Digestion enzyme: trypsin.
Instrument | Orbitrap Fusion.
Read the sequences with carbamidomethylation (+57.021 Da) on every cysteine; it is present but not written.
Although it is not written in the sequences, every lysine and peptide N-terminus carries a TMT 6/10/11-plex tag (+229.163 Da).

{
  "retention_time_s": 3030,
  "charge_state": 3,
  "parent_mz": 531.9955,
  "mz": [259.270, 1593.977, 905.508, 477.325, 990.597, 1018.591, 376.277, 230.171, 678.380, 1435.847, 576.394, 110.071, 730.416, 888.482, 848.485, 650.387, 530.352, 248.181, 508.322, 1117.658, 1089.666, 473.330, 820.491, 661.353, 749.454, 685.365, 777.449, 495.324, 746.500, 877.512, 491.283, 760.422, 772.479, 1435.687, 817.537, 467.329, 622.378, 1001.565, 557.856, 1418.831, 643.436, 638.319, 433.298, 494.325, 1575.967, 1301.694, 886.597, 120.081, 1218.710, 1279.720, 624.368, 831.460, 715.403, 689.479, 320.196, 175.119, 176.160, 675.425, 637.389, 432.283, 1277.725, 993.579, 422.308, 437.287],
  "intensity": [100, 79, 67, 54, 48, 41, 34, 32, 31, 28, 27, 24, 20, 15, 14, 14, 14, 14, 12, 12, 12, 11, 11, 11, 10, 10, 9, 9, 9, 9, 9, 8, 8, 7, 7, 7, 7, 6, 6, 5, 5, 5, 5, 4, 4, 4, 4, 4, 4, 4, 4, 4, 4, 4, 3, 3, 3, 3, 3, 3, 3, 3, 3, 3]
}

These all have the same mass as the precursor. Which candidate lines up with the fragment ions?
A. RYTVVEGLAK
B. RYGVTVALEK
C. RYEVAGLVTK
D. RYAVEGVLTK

Selected: C, RYEVAGLVTK. A count of matched b and y ions gives 4 for A, 3 for B, 13 for C and 8 for D.

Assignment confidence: 0.99
Assigned peaks: 230.171 is tag ion, 376.277 is y1, 477.325 is y2, 576.394 is y3, 650.387 is a3, 661.353 is b3-17, 678.380 is b3, 689.479 is y4, 746.500 is y5, 749.454 is a4, 760.422 is b4-17, 777.449 is b4, 817.537 is y6, 820.491 is a5, 831.460 is b5-17, 848.485 is b5, 877.512 is a6, 888.482 is b6-17, 905.508 is b6, 990.597 is a7, 1001.565 is b7-17, 1018.591 is b7, 1089.666 is a8, 1117.658 is b8, 1218.710 is b9, 1593.977 is prec